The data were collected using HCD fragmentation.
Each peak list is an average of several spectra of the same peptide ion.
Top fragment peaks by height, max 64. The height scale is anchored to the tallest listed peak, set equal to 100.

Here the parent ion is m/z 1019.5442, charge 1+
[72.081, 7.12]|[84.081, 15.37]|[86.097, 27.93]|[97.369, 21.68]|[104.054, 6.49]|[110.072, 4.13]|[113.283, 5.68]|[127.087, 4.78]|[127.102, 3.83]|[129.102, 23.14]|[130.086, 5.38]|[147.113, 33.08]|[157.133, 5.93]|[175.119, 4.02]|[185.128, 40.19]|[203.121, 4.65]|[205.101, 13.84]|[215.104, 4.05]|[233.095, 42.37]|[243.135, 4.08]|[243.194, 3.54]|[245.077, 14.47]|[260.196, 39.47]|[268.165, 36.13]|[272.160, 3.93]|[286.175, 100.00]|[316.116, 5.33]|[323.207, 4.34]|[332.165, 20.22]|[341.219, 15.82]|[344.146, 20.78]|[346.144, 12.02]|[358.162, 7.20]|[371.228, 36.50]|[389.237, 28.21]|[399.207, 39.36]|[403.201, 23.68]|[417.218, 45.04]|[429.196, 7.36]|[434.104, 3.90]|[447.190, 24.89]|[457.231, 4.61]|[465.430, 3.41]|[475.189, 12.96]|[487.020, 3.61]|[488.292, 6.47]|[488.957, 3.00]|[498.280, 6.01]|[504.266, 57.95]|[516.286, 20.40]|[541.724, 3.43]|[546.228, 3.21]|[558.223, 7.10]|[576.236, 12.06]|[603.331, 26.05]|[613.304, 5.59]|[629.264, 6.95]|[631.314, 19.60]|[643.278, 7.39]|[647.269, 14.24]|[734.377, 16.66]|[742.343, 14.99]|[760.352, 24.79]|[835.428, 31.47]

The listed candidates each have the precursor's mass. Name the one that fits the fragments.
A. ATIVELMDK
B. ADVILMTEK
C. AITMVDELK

Candidate C. Matching the b and y ions to the spectrum gives 3 for A, 1 for B and 13 for C.

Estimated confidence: 0.99
Ion assignments:
* 72.081 = V immonium
* 84.081 = K-NH3 immonium
* 86.097 = L/I immonium
* 104.054 = M immonium
* 129.102 = y1-H2O
* 147.113 = y1
* 157.133 = a2
* 185.128 = b2
* 205.101 = TM-CO internal
* 215.104 = VD internal
* 233.095 = TM internal
* 243.135 = EL internal
* 245.077 = DE internal
* 260.196 = y2
* 286.175 = b3
* 332.165 = TMV internal
* 344.146 = VDE internal
* 346.144 = MVD internal
* 358.162 = DEL internal
* 371.228 = y3-H2O
* 389.237 = y3
* 399.207 = b4-H2O
* 417.218 = b4
* 447.190 = TMVD internal
* 457.231 = VDEL internal
* 475.189 = MVDE internal
* 488.292 = a5
* 498.280 = b5-H2O
* 504.266 = y4
* 516.286 = b5
* 603.331 = y5
* 613.304 = b6-H2O
* 631.314 = b6
* 734.377 = y6
* 742.343 = b7-H2O
* 760.352 = b7
* 835.428 = y7